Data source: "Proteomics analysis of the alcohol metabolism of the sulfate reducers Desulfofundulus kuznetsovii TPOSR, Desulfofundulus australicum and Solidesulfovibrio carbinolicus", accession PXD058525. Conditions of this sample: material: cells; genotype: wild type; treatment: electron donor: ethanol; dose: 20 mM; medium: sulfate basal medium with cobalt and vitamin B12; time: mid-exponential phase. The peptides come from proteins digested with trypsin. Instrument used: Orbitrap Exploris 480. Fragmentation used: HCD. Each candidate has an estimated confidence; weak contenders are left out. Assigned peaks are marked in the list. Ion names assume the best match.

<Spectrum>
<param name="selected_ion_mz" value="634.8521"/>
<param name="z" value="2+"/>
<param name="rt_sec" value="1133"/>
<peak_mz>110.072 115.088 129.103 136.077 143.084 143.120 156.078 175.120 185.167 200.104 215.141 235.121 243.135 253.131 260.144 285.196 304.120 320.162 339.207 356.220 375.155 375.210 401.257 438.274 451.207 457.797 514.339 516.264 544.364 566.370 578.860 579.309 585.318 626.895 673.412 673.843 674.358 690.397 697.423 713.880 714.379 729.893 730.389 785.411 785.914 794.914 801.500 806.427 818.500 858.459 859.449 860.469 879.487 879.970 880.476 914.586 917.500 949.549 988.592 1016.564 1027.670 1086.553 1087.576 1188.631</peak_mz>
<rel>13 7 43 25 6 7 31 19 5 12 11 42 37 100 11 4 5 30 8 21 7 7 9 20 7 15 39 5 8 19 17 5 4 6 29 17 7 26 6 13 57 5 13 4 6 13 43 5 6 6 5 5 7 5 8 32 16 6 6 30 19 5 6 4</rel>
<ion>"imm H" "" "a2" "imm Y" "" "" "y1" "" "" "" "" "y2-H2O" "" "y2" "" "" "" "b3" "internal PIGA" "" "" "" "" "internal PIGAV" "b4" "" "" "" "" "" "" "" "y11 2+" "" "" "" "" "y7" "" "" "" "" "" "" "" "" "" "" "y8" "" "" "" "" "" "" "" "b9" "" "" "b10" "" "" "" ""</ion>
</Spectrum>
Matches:
1. VGYMKPIGAVPH (prob. 0.99)
Modifications: none | Molecular formula: C59H93N15O14S | Calculated mass: 1267.6747 Da | Explained intensity: 40% | Backbone bonds with an ion: 7 of 11 | Observed mass: 1267.690 Da | Cleavage: one end was not made by the enzyme